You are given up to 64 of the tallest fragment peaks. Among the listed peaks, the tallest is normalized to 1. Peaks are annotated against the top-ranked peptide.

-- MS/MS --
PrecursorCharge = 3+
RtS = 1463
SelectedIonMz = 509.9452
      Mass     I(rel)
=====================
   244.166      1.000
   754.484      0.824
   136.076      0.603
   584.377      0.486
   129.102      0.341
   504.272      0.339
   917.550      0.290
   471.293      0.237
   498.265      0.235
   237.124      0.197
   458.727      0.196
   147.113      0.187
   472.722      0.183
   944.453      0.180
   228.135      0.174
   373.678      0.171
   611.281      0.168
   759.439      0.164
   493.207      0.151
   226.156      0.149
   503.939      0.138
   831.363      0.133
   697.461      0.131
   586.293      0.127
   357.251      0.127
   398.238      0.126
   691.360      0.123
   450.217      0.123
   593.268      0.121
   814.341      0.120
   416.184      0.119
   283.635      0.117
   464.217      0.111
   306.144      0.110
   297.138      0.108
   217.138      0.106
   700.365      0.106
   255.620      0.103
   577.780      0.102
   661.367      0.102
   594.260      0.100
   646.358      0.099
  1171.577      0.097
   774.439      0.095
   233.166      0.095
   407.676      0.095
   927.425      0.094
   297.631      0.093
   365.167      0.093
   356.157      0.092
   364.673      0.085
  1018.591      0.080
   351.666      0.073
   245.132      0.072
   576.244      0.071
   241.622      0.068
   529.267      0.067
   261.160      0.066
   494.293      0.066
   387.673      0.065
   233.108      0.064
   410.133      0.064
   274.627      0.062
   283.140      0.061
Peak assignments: y2 (244.166), y7 (754.484), immonium Y (136.076), y5 (584.377), y1-H2O (129.102), p-NH3+++ (504.272), y8 (917.550), y4 (471.293), y1 (147.113), b8++ (472.722), b8 (944.453), internal IN (228.135), b5 (611.281), b4-NH3 (493.207), y2-H2O (226.156), p-H2O+++ (503.939), b7 (831.363), y6 (697.461), b10++ (586.293), y3 (357.251), internal GIIN (398.238), b12++ (691.360), b5-H2O (593.268), b7-NH3 (814.341), b7++ (416.184), b8-NH3++ (464.217), b5++ (306.144), b5-H2O++ (297.138), y12++ (700.365), b4++ (255.620), b10-NH3++ (577.780), b5-NH3 (594.260), b10 (1171.577), b7-NH3++ (407.676), b8-NH3 (927.425), b5-NH3++ (297.631), y9 (1018.591), b9++ (529.267), b6++ (387.673)
Proposed peptide: KEDHTYGIINLPK
How sure: confident, 99%
PTMs: none
Cleavages seen: 10 of 12
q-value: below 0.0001
From protein: Carboxyl-terminal protease (Celly_0783, F0RCD8)
Location: 357-369
Organism: Cellulophaga lytica

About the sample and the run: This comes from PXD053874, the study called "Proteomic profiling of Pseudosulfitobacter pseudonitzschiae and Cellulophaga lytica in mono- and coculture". Species listed for the study: Cellulophaga lytica and Pseudosulfitobacter pseudonitzschiae. The sample: material: cells from agar colonies; medium: RMAR agar (1.2% agar). Digestion: trypsin. Which instrument and fragmentation? Orbitrap Exploris 480 and HCD.